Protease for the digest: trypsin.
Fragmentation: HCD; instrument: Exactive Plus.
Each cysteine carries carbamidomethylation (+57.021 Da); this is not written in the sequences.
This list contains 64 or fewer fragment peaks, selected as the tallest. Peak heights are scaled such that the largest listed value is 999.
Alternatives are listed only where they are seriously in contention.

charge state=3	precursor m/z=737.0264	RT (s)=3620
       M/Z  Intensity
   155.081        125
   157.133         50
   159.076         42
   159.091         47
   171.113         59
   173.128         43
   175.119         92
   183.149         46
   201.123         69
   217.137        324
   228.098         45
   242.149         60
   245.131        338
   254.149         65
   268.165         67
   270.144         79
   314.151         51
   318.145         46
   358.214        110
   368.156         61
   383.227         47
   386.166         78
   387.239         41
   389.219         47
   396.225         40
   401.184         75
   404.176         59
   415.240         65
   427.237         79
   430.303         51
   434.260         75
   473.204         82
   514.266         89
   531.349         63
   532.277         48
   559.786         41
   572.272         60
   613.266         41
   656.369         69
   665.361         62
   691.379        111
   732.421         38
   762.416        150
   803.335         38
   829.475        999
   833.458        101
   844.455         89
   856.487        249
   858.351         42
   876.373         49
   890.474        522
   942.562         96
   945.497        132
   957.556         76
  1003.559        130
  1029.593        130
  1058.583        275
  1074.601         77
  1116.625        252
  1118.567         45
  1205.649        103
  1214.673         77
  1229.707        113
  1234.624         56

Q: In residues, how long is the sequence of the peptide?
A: 22 residues in total.

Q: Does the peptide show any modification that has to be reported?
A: Yes, the following: oxidation on M9.

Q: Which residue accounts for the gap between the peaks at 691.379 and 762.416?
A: The separation is 71.037, consistent with alanine (A) at residue mass 71.037.

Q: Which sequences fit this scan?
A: ASSGTPDLM(ox)VCAIGAACTGLIK
Certainty: near certain

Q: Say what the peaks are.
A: y4 430.303, y5 531.349, y6 691.379, y7 762.416, y8 833.458, y9 890.474, y10 1003.559, y11 1074.601, y12 1234.624, b2 159.076, b5 404.176, b9 876.373, b3-H2O 228.098, b5-H2O 386.166, int. AIG 242.149, int. PDLM(ox) 473.204, int. PDLM(ox)V 572.272
Probable co-eluting peptide: MLLSSLPGAAVTSVK [z=2] - b2 245.131, b3 358.214, y4 434.260, b5 532.277, y8 732.421, y9 829.475, y10 942.562, y11 1029.593, y12 1116.625, y13 1229.707